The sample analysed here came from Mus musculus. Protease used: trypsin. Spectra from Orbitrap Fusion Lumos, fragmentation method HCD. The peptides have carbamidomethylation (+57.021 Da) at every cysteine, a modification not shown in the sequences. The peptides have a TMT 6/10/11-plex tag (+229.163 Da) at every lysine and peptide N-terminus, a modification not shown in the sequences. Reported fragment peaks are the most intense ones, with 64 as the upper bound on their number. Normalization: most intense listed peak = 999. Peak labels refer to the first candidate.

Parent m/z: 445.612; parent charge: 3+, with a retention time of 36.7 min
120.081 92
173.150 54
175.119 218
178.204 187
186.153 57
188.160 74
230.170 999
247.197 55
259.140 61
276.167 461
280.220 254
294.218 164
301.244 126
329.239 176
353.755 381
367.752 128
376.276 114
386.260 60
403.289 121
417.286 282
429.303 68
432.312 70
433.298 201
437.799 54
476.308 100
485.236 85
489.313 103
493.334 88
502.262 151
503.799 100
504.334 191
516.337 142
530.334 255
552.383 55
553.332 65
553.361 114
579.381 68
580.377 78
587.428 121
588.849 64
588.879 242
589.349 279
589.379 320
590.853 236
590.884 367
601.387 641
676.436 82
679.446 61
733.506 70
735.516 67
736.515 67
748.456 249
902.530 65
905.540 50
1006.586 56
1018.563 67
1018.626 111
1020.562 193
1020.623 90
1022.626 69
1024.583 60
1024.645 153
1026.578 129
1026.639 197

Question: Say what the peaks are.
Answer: 230.170: intact tag, 276.167: y2, 417.286: b3++, 530.334: b5++, 175.119: y1, 329.239: b1, 502.262: y4, 301.244: a1, 476.308: b2, 503.799: y6++, 120.081: imm F, 485.236: y4-NH3, 259.140: y2-NH3, 1006.586: y6

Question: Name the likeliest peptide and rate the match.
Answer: VFKPETR
P(correct): 95%

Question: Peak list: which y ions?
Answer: y1, y2, y4 and y6.

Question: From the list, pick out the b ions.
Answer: b1, b2, b3 and b5.